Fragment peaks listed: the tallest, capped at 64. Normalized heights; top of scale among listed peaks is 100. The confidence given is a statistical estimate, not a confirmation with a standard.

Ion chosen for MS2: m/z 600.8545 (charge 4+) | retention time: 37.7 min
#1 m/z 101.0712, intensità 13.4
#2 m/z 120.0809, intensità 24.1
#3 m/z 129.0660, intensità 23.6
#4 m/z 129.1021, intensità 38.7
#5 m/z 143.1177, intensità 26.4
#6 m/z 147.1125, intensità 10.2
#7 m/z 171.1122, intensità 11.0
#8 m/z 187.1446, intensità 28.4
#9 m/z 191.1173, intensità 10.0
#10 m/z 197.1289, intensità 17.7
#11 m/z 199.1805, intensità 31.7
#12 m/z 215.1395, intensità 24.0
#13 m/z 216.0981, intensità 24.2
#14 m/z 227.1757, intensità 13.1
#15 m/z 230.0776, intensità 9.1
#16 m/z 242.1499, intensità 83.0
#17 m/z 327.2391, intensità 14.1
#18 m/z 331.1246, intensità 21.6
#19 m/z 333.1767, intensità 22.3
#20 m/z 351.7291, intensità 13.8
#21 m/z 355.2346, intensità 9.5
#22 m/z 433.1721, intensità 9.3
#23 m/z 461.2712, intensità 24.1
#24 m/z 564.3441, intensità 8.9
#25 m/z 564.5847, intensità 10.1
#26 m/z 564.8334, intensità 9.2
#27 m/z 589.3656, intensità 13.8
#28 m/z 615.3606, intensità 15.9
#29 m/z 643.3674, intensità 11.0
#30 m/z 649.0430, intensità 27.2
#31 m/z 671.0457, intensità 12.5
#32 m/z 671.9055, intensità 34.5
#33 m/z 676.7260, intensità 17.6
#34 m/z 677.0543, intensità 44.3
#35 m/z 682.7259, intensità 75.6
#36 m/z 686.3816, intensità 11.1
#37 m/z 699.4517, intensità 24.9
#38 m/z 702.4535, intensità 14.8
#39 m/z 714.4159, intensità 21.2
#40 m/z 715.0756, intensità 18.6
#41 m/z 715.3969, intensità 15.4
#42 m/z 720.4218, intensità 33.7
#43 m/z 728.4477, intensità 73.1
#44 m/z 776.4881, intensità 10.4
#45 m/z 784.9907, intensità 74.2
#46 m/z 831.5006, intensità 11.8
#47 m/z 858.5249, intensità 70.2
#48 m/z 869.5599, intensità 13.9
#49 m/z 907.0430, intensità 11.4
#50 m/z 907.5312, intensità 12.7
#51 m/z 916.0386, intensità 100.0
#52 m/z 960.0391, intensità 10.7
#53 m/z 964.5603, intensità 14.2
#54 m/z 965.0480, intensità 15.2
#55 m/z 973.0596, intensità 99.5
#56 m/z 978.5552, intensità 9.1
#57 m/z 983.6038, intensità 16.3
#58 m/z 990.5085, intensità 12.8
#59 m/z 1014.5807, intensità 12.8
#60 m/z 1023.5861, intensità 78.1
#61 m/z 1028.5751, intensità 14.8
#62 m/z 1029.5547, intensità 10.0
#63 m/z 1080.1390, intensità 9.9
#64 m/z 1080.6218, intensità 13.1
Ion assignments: 147.1125 is y1; 333.1767 is y3; 461.2712 is y4; 589.3656 is y5; 197.1289 is y5+++; 702.4535 is y6; 351.7291 is y6++; 831.5006 is y7; 615.3606 is y10++; 671.9055 is y11++; 728.4477 is y12++; 784.9907 is y13++; 858.5249 is y14++; 916.0386 is y15++; 973.0596 is y16++; 649.0430 is y16+++; 1023.5861 is y17++; 682.7259 is y17+++; 720.4218 is y18+++; 129.0660 is b2; 242.1499 is b3; 355.2346 is b4; 129.1021 is y1-H2O; 907.5312 is y15-NH3++; 1014.5807 is y17-H2O++; 101.0712 is a2; 327.2391 is a4; 143.1177 is int. GL-CO; 171.1122 is int. GL; 187.1446 is int. LT-CO; 199.1805 is int. LL-CO; 215.1395 is int. LT; 216.0981 is int. TN; 227.1757 is int. LL; 230.0776 is int. ND; 331.1246 is int. TND; 120.0809 is imm(F)
Best hit: AGLLTNDFLLLRELELKKGEK (99%)
Elemental formula: C109H186N28O32
Error: +4.2 ppm
Bond coverage: 16 of 20
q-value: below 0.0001
Protein: Peptidase M16 domain protein (Amuc_0576, B2UPD6)
Residues: 1416-1436
Species: Akkermansia muciniphila
Order not shown by the fragments: A1-G2, R12-L14, G19-E20

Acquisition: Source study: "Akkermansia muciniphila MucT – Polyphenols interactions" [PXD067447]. Sample source (organism): Akkermansia muciniphila ATCC BAA-835. Proteolytic enzyme: trypsin. These are HCD spectra acquired on Orbitrap Exploris 480.